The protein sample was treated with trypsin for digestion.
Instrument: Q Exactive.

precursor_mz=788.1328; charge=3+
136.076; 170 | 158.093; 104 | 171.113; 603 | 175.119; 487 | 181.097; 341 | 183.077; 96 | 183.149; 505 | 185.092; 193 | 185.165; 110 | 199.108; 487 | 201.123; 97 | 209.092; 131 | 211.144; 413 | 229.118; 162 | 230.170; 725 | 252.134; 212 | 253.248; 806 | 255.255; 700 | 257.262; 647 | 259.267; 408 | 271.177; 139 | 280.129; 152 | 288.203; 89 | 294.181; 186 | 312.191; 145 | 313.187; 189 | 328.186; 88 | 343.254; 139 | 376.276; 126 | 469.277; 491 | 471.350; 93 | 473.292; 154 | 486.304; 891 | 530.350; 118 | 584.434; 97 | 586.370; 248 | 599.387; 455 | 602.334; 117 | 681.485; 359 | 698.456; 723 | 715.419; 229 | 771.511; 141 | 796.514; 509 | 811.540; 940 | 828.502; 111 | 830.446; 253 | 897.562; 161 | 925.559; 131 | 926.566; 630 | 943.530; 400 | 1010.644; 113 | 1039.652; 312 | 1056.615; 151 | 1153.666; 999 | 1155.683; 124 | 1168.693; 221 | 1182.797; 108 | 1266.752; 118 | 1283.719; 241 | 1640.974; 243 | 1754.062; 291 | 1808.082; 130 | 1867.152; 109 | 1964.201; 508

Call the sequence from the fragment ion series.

Taking the precursor at m/z 788.1328 with its charge of 3+, we get a neutral mass of 2361.377 Da.

y ions in order from the C-terminus, measured from water plus a proton (19.018):
y1 175.119: +156.101 = R
y2 288.203: +113.084 = L/I
y4 486.304: +198.101 = a gap that may be P + T (this step gives no order)
y5 599.387: +113.083 = L/I
y6 698.456: +99.069 = V
y7 811.540: +113.084 = L/I
y8 926.566: +115.026 = D
y9 1039.652: +113.086 = L/I
y10 1168.693: +129.041 = E
y11 1283.719: +115.026 = D
y12 1640.974: +357.255 = K(+229.16)
y13 1754.062: +113.088 = L/I
y14 1867.152: +113.090 = L/I
y15 1964.201: +97.049 = P
From the last y ion up to MH+: 398.18 = an unresolved gap

So far the sequence reads (398.18 Da)PLLK[TMT6plex]DELDLVL(198.101 Da)LR, with masses in place of the unread parts. Mass does not tell L from I, so L stands for either.

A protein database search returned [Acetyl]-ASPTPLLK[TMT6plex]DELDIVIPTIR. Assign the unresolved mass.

398.18 Da is [Acetyl]-ASPT, whose residues add up to 398.180.
198.101 Da is PT, whose residues add up to 198.100.
The peptide's calculated mass is 2361.372 Da.

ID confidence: 99%
Marked peaks:
ion	m/z
y1-NH3	158.093
y1	175.119
b2-H2O	183.077
intact tag	230.170
y2-NH3	271.177
b3-H2O	280.129
y2	288.203
internal TPL-H2O	294.181
internal TPL	312.191
internal DIV	328.186
y4-NH3	469.277
y4	486.304
internal LLK[TMT6plex]	584.434
y5	599.387
internal K[TMT6plex]DE	602.334
internal PLLK[TMT6plex]	681.485
y6	698.456
internal LK[TMT6plex]DE	715.419
internal PLLK[TMT6plex]D	796.514
y7	811.540
y14-NH3++	925.559
y8	926.566
y9	1039.652
y10	1168.693
y11	1283.719
y12	1640.974
y13	1754.062
y14	1867.152
y15	1964.201